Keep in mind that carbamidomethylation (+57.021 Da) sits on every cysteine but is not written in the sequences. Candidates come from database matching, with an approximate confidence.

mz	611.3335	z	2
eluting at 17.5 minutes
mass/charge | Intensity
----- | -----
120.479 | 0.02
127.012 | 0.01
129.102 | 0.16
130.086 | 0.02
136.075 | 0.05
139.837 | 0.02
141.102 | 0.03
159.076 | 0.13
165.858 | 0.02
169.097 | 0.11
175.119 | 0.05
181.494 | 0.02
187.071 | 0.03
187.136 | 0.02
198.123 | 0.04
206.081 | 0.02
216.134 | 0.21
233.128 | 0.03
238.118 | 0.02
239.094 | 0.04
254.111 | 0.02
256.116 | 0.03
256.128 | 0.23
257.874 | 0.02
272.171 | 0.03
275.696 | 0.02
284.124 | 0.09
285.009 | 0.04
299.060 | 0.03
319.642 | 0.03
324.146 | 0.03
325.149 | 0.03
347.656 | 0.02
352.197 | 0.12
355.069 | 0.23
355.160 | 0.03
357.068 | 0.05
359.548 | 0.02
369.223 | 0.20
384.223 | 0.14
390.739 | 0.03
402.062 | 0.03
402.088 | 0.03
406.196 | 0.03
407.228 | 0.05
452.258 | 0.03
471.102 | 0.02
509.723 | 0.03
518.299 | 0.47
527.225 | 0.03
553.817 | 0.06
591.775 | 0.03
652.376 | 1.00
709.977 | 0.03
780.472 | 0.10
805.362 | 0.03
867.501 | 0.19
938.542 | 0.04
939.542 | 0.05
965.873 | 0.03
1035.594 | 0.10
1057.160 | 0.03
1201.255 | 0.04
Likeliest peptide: DAPASKPSVPPR
How sure: 0.99
Mods: none
Molecular formula: C53H88N16O17
Precursor error: +0.9 ppm
Share of listed intensity explained: 70%
Bond coverage: 9 of 11
Protein match: Putative zinc metalloproteinase YIL108W (YIL108W, P40483)
Species: Saccharomyces cerevisiae
Order not fixed by the main ion series: P7-V9
Identified fragments:
* 175.12 = y(1)+
* 272.17 = y(2)+
* 369.22 = y(3)+
* 652.38 = y(6)+
* 780.47 = y(7)+
* 390.74 = y(7)++
* 867.50 = y(8)+
* 938.54 = y(9)+
* 1035.59 = y(10)+
* 518.30 = y(10)++
* 553.82 = y(11)++
* 187.07 = b(2)+
* 284.12 = b(3)+
* 355.16 = b(4)+
* 352.20 = y(3)-NH3+
* 159.08 = a(2)+
* 256.13 = a(3)+
* 141.10 = int. AP-CO
* 169.10 = int. AP
* 198.12 = int. SK-H2O
* 216.13 = int. SK
* 384.22 = int. PASK

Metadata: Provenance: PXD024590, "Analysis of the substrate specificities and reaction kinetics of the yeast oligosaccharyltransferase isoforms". The sample was sourced from Saccharomyces cerevisiae. Sample conditions: strain: BY4742 derivative; material: purified oligosaccharyltransferase complex; genotype: OST3 complex only (ost6 deletion, OST3 overexpression, OST4-1D4 tag); extract: tryptic peptides, EndoH deglycosylated. The enzyme used for digestion was trypsin. For these measurements the instrument was Q Exactive and fragmentation was done by HCD.